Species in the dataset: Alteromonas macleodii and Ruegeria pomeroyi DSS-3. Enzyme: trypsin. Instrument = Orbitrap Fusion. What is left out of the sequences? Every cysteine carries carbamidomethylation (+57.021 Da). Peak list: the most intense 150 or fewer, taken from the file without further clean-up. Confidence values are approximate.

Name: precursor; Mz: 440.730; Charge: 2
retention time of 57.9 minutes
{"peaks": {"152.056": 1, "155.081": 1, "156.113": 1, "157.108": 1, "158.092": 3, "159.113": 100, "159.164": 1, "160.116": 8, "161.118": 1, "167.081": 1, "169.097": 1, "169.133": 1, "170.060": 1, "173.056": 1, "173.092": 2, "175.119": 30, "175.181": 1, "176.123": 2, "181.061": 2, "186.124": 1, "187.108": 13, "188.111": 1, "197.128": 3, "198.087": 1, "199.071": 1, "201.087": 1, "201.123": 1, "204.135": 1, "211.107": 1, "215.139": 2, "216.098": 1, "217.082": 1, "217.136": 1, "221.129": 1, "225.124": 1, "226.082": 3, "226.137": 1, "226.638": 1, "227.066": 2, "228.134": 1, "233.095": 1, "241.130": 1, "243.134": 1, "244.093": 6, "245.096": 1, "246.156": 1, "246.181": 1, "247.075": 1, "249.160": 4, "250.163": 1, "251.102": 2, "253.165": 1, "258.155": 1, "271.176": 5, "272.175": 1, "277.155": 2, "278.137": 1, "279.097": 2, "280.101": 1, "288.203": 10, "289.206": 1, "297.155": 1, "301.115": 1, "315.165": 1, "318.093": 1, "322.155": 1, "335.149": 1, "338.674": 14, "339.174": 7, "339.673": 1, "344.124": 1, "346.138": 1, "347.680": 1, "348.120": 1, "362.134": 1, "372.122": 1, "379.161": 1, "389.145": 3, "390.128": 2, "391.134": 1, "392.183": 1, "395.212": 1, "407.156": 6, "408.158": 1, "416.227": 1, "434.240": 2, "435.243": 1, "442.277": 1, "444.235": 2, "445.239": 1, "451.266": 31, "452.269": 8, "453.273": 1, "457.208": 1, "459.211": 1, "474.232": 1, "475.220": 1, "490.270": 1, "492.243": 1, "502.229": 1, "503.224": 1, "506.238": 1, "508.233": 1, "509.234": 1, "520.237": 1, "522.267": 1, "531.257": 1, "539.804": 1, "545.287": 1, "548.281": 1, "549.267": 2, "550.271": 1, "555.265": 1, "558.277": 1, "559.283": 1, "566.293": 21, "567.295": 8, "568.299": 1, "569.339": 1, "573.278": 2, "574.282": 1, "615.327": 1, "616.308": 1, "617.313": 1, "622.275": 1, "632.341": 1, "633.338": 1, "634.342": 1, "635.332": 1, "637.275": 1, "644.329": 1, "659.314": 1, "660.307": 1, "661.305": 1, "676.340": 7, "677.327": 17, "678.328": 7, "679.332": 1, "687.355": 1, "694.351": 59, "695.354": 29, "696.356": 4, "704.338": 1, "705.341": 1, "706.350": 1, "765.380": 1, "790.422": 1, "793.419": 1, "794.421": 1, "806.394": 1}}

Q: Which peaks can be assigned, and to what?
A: 159.113 a2, 694.351 y5, 451.266 y3, 175.119 y1, 695.354 y5 M+1, 566.293 y4, 677.327 y5-NH3, 338.674 y5-H2O^2+, 187.108 b2, 288.203 y2, 567.295 y4 M+1, 452.269 y3 M+1, 160.116 a2 M+1, 339.174 y5-H2O^2+ M+1, 678.328 y5-NH3 M+1, 676.340 y5-H2O, 244.093 int. QD, 407.156 int. QDY, 271.176 y2-NH3, 696.356 y5 M+2, 249.160 int. YI-CO, 158.092 y1-NH3, 279.097 int. DY, 434.240 y3-NH3, 549.267 y4-NH3, 176.123 y1 M+1, 251.102 int. DY-CO, 277.155 int. YI, 339.673 y5-H2O^2+ M+2, 188.111 b2 M+1, 289.206 y2 M+1, 408.158 int. QDY M+1, 568.299 y4 M+2, 228.134 int. VQ, 793.419 y6, 520.237 int. QDYI, 216.098 int. QD-CO, 679.332 y5-NH3 M+2, 315.165 b3, 453.273 y3 M+2, 157.108 y1-H2O, 550.271 y4-NH3 M+1, 245.096 int. QD M+1, 435.243 y3-NH3 M+1, 347.680 y5^2+, 250.163 int. YI-CO M+1, 392.183 int. DYI, 280.101 int. DY M+1, 548.281 y4-H2O, 297.155 b3-H2O, 169.097 b2-H2O, 794.421 y6 M+1, 161.118 a2 M+2

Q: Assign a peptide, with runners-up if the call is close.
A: SVQDYIR, probability 99%